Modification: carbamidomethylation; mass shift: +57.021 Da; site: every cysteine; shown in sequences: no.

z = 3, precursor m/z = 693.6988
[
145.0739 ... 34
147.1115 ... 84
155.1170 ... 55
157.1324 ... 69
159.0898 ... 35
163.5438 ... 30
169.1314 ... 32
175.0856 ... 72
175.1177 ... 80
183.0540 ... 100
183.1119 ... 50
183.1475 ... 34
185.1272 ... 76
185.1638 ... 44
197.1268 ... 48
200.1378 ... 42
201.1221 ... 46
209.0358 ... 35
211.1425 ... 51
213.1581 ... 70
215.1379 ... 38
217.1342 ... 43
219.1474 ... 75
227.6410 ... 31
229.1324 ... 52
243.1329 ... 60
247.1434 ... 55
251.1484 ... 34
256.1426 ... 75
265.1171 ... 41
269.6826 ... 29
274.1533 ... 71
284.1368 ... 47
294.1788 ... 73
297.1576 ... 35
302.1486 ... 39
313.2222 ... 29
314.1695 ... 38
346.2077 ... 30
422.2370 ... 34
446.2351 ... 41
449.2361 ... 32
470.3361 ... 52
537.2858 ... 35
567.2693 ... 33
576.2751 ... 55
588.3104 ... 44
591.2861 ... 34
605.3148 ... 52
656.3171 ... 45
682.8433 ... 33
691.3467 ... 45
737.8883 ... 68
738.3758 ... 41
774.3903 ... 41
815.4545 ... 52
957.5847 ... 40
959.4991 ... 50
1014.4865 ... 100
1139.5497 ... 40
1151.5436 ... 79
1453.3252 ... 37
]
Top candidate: KAIEYPLLHSETFQQFK
Confidence: 98%
Other contenders: -
Modified residues: none; Precursor mass error: -4.4 ppm; Matched intensity: 24%; Cleavages seen: 9 of 16; Species: Nitrospira moscoviensis
Marked peaks:
[
145.0739 ... 34 = ?
147.1115 ... 84 = y1
155.1170 ... 55 = ?
157.1324 ... 69 = ?
159.0898 ... 35 = ?
163.5438 ... 30 = ?
169.1314 ... 32 = ?
175.0856 ... 72 = ?
175.1177 ... 80 = ?
183.0540 ... 100 = ?
183.1119 ... 50 = b2-NH3
183.1475 ... 34 = ?
185.1272 ... 76 = ?
185.1638 ... 44 = ?
197.1268 ... 48 = ?
200.1378 ... 42 = b2
201.1221 ... 46 = ?
209.0358 ... 35 = ?
211.1425 ... 51 = ?
213.1581 ... 70 = ?
215.1379 ... 38 = ?
217.1342 ... 43 = ?
219.1474 ... 75 = ?
227.6410 ... 31 = ?
229.1324 ... 52 = ?
243.1329 ... 60 = ?
247.1434 ... 55 = ?
251.1484 ... 34 = ?
256.1426 ... 75 = ?
265.1171 ... 41 = ?
269.6826 ... 29 = ?
274.1533 ... 71 = ?
284.1368 ... 47 = ?
294.1788 ... 73 = y2
297.1576 ... 35 = ?
302.1486 ... 39 = ?
313.2222 ... 29 = b3
314.1695 ... 38 = internal AIE
346.2077 ... 30 = ?
422.2370 ... 34 = y3
446.2351 ... 41 = ?
449.2361 ... 32 = ?
470.3361 ... 52 = ?
537.2858 ... 35 = ?
567.2693 ... 33 = y9-H2O²⁺
576.2751 ... 55 = y9²⁺
588.3104 ... 44 = ?
591.2861 ... 34 = ?
605.3148 ... 52 = ?
656.3171 ... 45 = ?
682.8433 ... 33 = ?
691.3467 ... 45 = ?
737.8883 ... 68 = y12²⁺
738.3758 ... 41 = ?
774.3903 ... 41 = ?
815.4545 ... 52 = b7
957.5847 ... 40 = ?
959.4991 ... 50 = ?
1014.4865 ... 100 = y8
1139.5497 ... 40 = ?
1151.5436 ... 79 = y9
1453.3252 ... 37 = ?
]

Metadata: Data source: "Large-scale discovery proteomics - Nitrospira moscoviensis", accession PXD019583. The specimen is from Nitrospira moscoviensis. Sample details: run type: fraction series; strain: M-1; genome: NZ_CP011801.1; material: cells; medium: NOB mineral salts medium with nitrite; setting: membrane bioreactor, steady state; extract: soluble protein fraction, high pH reversed-phase fractionated; fraction: high pH fraction 6. The digesting enzyme was trypsin. Mass spectrometer: Q Exactive.